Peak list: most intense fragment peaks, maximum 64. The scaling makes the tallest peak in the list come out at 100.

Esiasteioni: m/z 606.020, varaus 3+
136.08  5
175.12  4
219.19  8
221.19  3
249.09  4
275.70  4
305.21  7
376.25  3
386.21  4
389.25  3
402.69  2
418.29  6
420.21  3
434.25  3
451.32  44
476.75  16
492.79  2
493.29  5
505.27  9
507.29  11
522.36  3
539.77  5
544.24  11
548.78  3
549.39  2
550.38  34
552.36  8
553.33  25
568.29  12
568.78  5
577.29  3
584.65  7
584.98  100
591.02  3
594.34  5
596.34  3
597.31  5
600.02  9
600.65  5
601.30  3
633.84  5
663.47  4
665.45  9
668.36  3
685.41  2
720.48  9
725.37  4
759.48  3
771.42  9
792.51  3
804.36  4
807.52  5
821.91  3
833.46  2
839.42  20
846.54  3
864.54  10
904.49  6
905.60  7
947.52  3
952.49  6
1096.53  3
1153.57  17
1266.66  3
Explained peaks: 136.08 (immonium Y) | 275.70 (y2^2) | 305.21 (intact tag) | 434.25 (b1) | 451.32 (y1) | 550.38 (y2) | 597.31 (b2) | 600.02 (p-H2O^3) | 663.47 (y3) | 668.36 (b3) | 720.48 (y4) | 725.37 (b4) | 807.52 (y5) | 839.42 (b5) | 846.54 (y6-H2O) | 864.54 (y6) | 952.49 (b6) | 1153.57 (b9) | 1266.66 (b10)
Candidates:
1) [iTRAQ8plex]-EYAGNLGSGLVK[iTRAQ8plex], probability 0.99
Modifications: an iTRAQ 8-plex tag on the N-terminus and an iTRAQ 8-plex tag on K12
Monoisotopic mass: 1815.0352 Da
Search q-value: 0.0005
Protein match: Tr-type G domain-containing protein (PTTT1_LOCUS16982, A0A8J9S732)
Location: 514-525
Taxon: Phaeodactylum tricornutum
Neutral mass: 1815.038 Da

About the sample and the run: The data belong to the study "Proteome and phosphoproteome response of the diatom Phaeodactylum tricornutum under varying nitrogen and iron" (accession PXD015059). The sample material stems from Phaeodactylum tricornutum. The proteins underwent trypsin digestion. Recorded on LTQ Orbitrap Velos.